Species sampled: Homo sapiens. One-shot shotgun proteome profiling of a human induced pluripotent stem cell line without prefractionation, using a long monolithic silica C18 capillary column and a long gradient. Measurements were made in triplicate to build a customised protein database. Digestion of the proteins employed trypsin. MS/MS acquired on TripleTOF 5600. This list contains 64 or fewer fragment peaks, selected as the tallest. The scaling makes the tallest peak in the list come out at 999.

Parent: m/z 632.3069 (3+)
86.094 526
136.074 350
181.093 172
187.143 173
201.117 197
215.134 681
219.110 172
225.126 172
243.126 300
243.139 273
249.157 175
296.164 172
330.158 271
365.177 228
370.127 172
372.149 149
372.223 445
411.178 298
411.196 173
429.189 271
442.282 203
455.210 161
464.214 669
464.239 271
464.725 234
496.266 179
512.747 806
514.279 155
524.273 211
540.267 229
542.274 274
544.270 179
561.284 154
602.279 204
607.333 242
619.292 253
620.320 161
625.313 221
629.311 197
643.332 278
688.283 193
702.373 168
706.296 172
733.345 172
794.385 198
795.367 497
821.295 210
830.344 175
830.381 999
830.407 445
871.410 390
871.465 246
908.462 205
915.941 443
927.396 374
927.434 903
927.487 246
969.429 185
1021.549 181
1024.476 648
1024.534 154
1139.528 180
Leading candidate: ELADITLDPPPNC[Carbamidomethyl]SAGPK [very high]
Formula: C81H131N21O29S
Intensity explained: 40%
Backbone bonds with an ion: 9 of 17
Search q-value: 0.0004
Precursor neutral mass: 1893.899 Da
Order not fixed by the main ion series: E1-L2, A3-I5, P11-N12, C13-S14, A15-K18
Fragment assignments:
m/z 372.223: y4
m/z 619.292: y6
m/z 830.381: y8
m/z 927.434: y9
m/z 464.214: y9++
m/z 1024.476: y10
m/z 512.747: y10++
m/z 1139.528: y11
m/z 243.139: b2
m/z 542.274: b5
m/z 643.332: b6
m/z 455.210: y9-H2O++
m/z 225.126: b2-H2O
m/z 296.164: b3-H2O
m/z 524.273: b5-H2O
m/z 625.313: b6-H2O
m/z 86.094: imm L/I